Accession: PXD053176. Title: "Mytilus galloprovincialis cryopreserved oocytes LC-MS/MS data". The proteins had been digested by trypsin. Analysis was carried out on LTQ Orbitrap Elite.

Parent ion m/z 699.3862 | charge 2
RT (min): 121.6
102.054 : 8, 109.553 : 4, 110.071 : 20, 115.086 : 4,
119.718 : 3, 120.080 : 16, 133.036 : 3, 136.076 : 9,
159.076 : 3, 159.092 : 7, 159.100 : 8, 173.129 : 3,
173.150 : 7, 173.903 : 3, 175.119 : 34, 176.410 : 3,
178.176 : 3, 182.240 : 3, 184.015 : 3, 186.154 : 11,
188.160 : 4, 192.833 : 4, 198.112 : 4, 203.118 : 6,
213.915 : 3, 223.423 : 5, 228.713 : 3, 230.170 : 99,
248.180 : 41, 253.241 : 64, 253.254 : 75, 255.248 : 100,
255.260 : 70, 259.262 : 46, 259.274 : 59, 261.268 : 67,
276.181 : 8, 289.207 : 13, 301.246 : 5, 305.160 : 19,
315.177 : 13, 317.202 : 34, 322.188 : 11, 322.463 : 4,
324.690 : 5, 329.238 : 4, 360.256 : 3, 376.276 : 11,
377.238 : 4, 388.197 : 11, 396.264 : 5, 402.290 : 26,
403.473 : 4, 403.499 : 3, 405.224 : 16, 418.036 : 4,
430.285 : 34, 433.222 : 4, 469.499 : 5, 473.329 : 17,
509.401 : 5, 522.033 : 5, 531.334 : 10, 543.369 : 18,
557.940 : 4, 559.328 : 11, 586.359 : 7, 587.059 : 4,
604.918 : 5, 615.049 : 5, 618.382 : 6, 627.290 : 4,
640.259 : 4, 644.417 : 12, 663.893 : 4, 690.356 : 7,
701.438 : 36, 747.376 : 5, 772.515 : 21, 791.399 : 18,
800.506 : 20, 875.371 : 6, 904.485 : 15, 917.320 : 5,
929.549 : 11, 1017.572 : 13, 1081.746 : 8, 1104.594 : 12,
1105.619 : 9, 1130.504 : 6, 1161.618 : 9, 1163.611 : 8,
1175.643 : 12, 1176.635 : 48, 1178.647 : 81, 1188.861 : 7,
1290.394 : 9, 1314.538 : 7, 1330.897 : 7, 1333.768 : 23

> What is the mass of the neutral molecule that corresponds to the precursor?
Applying (m/z − 1.00728) × 2 yields 1396.758 Da.

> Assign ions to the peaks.
y1 = 175.119, y2 = 322.188, b1 = 317.202, b2 = 430.285, b3 = 543.369, b4 = 644.417, b5 = 701.438, b6 = 800.506, b7 = 929.549, y2-NH3 = 305.160, y3-CH4SO = 405.224, y6-CH4SO = 690.356, y7-CH4SO = 791.399, y8-CH4SO = 904.485, y9-CH4SO = 1017.572, a1 = 289.207, a2 = 402.290, a6 = 772.515, Imm-E = 102.054, Imm-F = 120.080, tag ion = 230.170

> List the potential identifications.
[+229.1629]-SIITGVEM[+15.9949]FR
P(correct): 99%

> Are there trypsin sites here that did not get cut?
Zero missed sites.

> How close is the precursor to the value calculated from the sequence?
Using the theoretical m/z of 699.3866, one obtains an error of -0.6 ppm.

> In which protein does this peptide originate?
Elongation factor Tu, mitochondrial (MGAL_10B052720, A0A8B6EGY0), residues 295 to 304.